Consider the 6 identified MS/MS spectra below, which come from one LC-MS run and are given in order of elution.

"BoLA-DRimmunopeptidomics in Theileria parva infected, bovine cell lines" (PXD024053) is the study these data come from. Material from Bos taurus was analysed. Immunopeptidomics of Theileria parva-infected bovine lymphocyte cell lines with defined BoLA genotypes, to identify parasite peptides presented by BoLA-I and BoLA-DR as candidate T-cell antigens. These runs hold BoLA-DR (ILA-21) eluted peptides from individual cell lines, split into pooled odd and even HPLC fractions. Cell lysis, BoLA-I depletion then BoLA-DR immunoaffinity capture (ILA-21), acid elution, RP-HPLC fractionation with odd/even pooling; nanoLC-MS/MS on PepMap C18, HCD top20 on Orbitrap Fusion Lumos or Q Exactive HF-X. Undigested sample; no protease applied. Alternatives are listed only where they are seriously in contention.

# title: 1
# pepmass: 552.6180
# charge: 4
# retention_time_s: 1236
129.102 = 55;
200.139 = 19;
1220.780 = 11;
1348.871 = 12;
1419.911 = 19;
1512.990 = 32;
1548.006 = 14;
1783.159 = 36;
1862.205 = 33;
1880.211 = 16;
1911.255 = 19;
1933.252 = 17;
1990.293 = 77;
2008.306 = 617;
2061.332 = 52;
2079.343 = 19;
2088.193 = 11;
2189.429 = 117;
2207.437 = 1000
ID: AKPKAAKPKATKAKKAVSKKK
ID confidence: 0.90
Mods: none; Bonds covered: 9 of 20; Measured neutral mass: 2206.443 Da
Annotation: y14 1512.990; y17 1783.159; y18 1911.255; y19 2008.306; b2 200.139; b12 1220.780; b14 1419.911; b15 1548.006; b19 1933.252; b20 2061.332; y1-H2O 129.102; y19-H2O 1990.293; precursor 2207.437

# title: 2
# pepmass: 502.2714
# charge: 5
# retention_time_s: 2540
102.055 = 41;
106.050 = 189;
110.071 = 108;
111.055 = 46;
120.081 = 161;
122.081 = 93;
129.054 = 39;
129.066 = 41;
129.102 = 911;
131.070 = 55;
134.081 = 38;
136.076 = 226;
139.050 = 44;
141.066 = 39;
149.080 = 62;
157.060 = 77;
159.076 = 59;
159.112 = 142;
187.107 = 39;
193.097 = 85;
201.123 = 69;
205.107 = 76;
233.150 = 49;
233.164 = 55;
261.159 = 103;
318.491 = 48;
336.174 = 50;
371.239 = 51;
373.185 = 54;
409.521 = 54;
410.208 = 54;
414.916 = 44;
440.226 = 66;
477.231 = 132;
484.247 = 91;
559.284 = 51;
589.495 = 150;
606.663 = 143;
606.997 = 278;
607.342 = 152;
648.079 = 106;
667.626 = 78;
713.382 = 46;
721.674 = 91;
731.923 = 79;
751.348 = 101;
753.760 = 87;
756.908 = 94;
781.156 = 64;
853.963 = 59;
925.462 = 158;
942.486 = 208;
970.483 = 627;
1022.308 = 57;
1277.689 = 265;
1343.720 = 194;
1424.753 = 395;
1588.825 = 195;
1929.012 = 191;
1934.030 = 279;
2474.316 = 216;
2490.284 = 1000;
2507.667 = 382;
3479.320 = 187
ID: KTQRDGFHIFIVSVKTEKTDAS
ID confidence: 0.90
Mods: none; Bonds covered: 7 of 21; Measured neutral mass: 2506.321 Da
Annotation: y1 106.050; y7 751.348; y8++ 440.226; y12 1277.689; y13 1424.753; b8 970.483; b11 1343.720; y2-H2O 159.076; b8-NH3++ 477.231; b12-NH3++ 713.382; b13-NH3++ 756.908; a8 942.486; imm. E 102.055; imm. H 110.071; imm. F 120.081

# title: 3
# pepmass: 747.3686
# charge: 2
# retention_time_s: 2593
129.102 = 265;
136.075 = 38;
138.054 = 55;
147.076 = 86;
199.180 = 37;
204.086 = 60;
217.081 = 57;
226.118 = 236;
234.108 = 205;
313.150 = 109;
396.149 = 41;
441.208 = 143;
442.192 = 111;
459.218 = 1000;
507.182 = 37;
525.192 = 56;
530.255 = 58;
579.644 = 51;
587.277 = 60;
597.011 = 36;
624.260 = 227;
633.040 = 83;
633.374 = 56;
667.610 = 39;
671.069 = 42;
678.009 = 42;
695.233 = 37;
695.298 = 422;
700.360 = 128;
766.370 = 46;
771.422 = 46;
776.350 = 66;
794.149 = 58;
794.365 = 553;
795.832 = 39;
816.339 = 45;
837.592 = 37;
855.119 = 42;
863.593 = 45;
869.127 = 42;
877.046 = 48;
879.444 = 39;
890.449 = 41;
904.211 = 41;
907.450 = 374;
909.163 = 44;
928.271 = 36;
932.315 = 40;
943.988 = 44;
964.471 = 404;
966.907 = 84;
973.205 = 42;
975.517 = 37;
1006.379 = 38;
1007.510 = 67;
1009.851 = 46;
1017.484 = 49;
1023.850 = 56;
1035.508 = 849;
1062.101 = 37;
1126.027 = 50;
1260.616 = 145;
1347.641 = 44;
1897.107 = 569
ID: EEHEVAVLGAPQSQ
ID confidence: 0.99
Mods: none; Bonds covered: 10 of 13; Measured neutral mass: 1492.723 Da
Annotation: y1 147.076; y2 234.108; y4 459.218; y5 530.255; y6 587.277; y7 700.360; b3 396.149; b4 525.192; b5 624.260; b6 695.298; b7 794.365; b8 907.450; b9 964.471; b10 1035.508; b12 1260.616; b13 1347.641; y2-NH3 217.081; y4-H2O 441.208; y4-NH3 442.192; b4-H2O 507.182; b7-H2O 776.350; a7 766.370; a10 1007.510; internal PQ 226.118; internal PQS 313.150

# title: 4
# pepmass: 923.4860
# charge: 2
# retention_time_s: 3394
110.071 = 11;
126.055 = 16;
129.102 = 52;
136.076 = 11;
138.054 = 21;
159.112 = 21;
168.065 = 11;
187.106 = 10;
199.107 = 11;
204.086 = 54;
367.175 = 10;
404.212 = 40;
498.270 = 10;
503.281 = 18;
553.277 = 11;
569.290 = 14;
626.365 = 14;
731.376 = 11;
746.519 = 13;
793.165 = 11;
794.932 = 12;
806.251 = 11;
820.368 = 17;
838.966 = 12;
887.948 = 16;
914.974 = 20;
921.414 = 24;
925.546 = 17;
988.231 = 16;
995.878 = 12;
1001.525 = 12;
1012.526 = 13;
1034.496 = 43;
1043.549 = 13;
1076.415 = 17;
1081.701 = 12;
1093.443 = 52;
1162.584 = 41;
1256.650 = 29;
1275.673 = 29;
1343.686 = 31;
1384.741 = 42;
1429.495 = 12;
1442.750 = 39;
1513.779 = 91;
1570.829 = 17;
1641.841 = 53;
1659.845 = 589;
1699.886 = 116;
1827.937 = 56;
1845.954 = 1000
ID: SVPTWLKLTSDDVKEQ
ID confidence: 0.99
Mods: none; Bonds covered: 11 of 15; Measured neutral mass: 1844.957 Da
Annotation: y3 404.212; y4 503.281; y7 820.368; y8 921.414; y9 1034.496; y10 1162.584; y11 1275.673; y12++ 731.376; y14 1659.845; b2 187.106; b8 925.546; b12 1343.686; b13 1442.750; b14 1570.829; b15 1699.886; y14-H2O 1641.841; b5-H2O 553.277; a2 159.112; precursor-NH3++ 914.974; precursor 1845.954; internal PT 199.107; internal PTWL 498.270; internal PTWLK 626.365

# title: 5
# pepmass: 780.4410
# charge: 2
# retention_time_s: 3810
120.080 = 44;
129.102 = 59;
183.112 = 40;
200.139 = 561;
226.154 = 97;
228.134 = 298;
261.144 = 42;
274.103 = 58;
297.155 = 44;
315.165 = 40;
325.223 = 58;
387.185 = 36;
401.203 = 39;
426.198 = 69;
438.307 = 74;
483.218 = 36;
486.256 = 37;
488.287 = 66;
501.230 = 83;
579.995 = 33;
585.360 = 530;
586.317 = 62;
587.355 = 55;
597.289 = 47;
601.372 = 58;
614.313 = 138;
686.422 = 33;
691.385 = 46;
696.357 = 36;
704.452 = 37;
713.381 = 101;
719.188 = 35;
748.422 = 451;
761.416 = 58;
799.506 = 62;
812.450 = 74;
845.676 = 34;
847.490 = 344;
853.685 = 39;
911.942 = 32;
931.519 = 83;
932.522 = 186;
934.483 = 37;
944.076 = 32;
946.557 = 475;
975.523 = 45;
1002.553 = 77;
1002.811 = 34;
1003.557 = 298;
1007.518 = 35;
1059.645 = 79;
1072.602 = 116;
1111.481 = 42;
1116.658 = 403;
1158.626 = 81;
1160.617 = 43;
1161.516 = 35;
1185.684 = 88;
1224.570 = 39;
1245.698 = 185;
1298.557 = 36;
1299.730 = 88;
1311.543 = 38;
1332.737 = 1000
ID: NISEGLVVYPKVIE
ID confidence: 0.99
Mods: none; Bonds covered: 9 of 13; Measured neutral mass: 1558.867 Da
Annotation: y2 261.144; y5 585.360; y6 748.422; y7 847.490; y8 946.557; y9 1059.645; y10 1116.658; y11 1245.698; y12 1332.737; b2 228.134; b3 315.165; b5 501.230; b6 614.313; b7 713.381; b8 812.450; b12 1299.730; b3-H2O 297.155; b4-H2O 426.198; b5-H2O 483.218; b6-NH3 597.289; b7-NH3 696.357; a2 200.139; a6 586.317; internal PK 226.154; internal SEG 274.103; internal PKV 325.223; internal ISEG 387.185; internal PKVI 438.307; internal VYPK 488.287

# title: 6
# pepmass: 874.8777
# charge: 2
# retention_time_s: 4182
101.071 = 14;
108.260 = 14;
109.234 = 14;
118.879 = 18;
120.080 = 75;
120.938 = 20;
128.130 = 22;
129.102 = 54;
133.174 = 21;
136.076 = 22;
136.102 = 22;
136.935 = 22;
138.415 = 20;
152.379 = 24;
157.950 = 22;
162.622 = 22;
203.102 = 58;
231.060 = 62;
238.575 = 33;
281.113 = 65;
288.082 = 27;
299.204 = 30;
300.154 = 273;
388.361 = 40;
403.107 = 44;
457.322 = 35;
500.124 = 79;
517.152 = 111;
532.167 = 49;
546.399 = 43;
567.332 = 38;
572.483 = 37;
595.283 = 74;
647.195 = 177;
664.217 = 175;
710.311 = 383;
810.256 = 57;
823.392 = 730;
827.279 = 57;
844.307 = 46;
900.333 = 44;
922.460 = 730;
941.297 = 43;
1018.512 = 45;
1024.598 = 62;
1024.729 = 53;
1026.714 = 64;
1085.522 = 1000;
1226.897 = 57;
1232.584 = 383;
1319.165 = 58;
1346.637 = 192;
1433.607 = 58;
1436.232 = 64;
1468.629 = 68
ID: DDGDNFYVIDRGTFD
ID confidence: 0.99
Mods: none; Bonds covered: 10 of 14; Measured neutral mass: 1747.741 Da
Annotation: y2 281.113; y5 595.283; y6 710.311; y7 823.392; y8 922.460; y9 1085.522; y10 1232.584; y11 1346.637; b2 231.060; b3 288.082; b4 403.107; b5 517.152; b6 664.217; b7 827.279; b13 1468.629; b5-NH3 500.124; b6-NH3 647.195; b7-NH3 810.256; imm. F 120.080; imm. Y 136.076